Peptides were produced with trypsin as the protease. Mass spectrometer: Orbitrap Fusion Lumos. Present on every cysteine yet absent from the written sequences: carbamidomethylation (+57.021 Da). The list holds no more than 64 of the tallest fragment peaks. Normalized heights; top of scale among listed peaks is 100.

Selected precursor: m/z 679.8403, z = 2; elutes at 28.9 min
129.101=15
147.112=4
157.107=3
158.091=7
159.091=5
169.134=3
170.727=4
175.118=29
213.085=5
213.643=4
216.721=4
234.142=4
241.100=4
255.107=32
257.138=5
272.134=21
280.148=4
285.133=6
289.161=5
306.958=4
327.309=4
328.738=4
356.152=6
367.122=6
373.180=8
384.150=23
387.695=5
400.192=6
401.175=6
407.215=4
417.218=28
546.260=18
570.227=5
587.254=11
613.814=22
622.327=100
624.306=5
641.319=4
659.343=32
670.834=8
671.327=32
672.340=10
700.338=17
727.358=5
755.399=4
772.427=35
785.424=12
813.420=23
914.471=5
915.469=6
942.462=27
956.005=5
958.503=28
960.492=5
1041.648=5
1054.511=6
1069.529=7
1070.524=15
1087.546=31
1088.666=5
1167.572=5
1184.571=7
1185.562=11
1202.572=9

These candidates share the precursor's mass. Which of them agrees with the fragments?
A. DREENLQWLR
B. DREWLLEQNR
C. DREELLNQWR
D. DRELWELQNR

Answer B: DREWLLEQNR. Matched b and y ions per candidate: 7 for A, 18 for B, 7 for C and 13 for D.

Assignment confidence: 99%
What each peak is: 175.118 [y1], 289.161 [y2], 417.218 [y3], 546.260 [y4], 659.343 [y5], 772.427 [y6], 958.503 [y7], 1087.546 [y8], 622.327 [y9^2], 272.134 [b2], 401.175 [b3], 587.254 [b4], 700.338 [b5], 813.420 [b6], 407.215 [b6^2], 942.462 [b7], 1070.524 [b8], 1184.571 [b9], 157.107 [y1-H2O], 158.091 [y1-NH3], 400.192 [y3-NH3], 755.399 [y6-NH3], 1069.529 [y8-H2O], 613.814 [y9-NH3^2], 255.107 [b2-NH3], 384.150 [b3-NH3], 570.227 [b4-NH3], 373.180 [a3], 672.340 [a5], 785.424 [a6], 914.471 [a7], 670.834 [precursor-H2O^2], 671.327 [precursor-NH3^2], 159.091 [immonium W], 915.469 [a7 iso1]